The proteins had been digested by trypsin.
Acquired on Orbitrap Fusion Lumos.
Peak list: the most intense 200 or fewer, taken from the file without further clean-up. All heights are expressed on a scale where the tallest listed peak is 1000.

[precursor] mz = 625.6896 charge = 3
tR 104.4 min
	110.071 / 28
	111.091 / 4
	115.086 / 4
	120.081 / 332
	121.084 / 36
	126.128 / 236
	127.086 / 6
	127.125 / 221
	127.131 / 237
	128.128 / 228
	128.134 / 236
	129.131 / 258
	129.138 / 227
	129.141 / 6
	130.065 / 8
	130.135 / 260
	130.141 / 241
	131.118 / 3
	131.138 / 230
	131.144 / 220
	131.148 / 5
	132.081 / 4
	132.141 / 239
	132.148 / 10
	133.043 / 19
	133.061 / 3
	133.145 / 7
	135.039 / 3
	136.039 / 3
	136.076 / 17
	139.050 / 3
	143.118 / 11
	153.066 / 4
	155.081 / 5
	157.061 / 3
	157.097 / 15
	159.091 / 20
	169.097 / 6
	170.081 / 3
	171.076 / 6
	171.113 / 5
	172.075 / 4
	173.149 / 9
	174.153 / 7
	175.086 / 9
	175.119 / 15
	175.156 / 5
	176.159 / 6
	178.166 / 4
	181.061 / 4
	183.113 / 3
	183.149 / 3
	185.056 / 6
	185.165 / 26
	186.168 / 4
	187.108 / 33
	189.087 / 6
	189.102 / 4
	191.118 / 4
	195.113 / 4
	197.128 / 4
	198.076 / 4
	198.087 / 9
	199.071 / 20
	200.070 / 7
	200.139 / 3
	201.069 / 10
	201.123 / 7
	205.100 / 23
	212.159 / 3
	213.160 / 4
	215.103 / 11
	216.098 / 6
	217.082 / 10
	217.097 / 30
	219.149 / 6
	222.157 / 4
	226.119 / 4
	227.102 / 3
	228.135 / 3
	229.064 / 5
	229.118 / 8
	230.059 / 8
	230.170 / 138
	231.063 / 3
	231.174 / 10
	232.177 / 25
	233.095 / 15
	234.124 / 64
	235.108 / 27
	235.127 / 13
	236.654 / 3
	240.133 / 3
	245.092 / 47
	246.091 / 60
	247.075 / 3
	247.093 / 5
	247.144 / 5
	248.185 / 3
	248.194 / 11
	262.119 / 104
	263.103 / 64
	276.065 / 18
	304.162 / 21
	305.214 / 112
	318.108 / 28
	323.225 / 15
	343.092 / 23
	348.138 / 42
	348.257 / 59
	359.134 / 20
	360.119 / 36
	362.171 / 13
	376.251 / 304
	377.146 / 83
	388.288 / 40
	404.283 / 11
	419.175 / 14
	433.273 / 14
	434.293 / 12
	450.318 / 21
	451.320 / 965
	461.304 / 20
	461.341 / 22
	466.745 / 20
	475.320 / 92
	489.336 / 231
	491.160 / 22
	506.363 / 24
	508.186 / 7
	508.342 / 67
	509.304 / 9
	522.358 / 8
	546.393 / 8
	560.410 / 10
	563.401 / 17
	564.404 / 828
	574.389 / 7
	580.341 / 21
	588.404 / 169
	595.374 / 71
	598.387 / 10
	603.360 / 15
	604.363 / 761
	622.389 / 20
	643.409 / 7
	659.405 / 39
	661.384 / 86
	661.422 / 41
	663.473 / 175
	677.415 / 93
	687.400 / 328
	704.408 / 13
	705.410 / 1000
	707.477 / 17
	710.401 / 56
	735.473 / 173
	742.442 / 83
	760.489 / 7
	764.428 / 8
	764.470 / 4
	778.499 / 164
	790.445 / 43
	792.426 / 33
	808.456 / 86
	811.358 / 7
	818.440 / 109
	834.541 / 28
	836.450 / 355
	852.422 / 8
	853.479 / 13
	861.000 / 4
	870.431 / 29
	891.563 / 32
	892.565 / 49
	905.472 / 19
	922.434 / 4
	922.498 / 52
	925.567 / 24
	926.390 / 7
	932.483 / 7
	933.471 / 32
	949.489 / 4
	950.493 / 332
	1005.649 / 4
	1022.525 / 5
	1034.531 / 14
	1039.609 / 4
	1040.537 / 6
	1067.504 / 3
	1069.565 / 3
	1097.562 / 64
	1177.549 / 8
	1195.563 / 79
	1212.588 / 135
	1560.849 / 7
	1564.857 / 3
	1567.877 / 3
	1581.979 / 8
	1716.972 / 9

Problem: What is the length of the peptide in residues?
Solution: Residue count: 11.

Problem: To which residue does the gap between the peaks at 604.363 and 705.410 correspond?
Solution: Here the gap is 101.047, a match for threonine (T) with its residue mass of 101.048.

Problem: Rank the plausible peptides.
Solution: [TMTpro]-ALDTMNFDVIK[TMTpro]
Probability: 99%
Close rivals: none found

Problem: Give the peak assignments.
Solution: 705.41 b4 | 451.32 y1 | 564.40 y2 | 604.36 b3 | 836.45 b5 | 120.08 Imm-F | 950.49 b6 | 687.40 b4-H2O | 376.25 b1 | 130.14 reporter | 129.13 reporter | 130.14 reporter | 132.14 reporter | 127.13 reporter | 126.13 reporter | 128.13 reporter | 489.34 b2 | 131.14 reporter | 128.13 reporter | 129.14 reporter | 127.13 reporter | 131.14 reporter | 663.47 y3 | 778.50 y4 | 1212.59 b8 | 305.21 whole tag | 818.44 b5-H2O | 262.12 internal NF | 677.42 a4 | 808.46 a5 | 377.15 internal NFD | 1195.56 b8-NH3 | 1097.56 b7 | 263.10 internal FD | 234.12 internal NF-CO | 246.09 internal MN | 348.26 a1 | 922.50 a6 | 121.08 Imm-F isotope | 187.11 internal DV-CO | 933.47 b6-NH3 | 235.11 internal FD-CO | 185.17 internal VI-CO | 925.57 y5 | 205.10 internal TM-CO | 461.34 a2 | 199.07 internal DT-H2O | 233.10 internal TM | 235.13 internal NF-CO isotope | 362.17 internal FDV | 434.29 y1-NH3 | 215.10 internal DV | 217.08 internal DT | 132.15 reporter | 546.39 y2-H2O | 229.12 internal LD | 932.48 b6-H2O | 508.19 internal MNFD | 133.15 reporter | 760.49 y4-H2O | 201.12 internal LD-CO | 129.14 reporter | 189.09 internal DT-CO | 131.15 reporter | 247.09 internal MN isotope | 186.17 internal VI-CO isotope | 213.16 internal VI | 1039.61 y6 | 1069.57 a7

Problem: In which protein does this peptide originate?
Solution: Polyadenylate-binding protein 1 (Pabpc1, P29341), residues 68 to 78; it is shared, with other genes numbering 3.

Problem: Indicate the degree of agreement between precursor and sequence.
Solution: The calculated m/z is 625.6896, so the error is +0.1 ppm.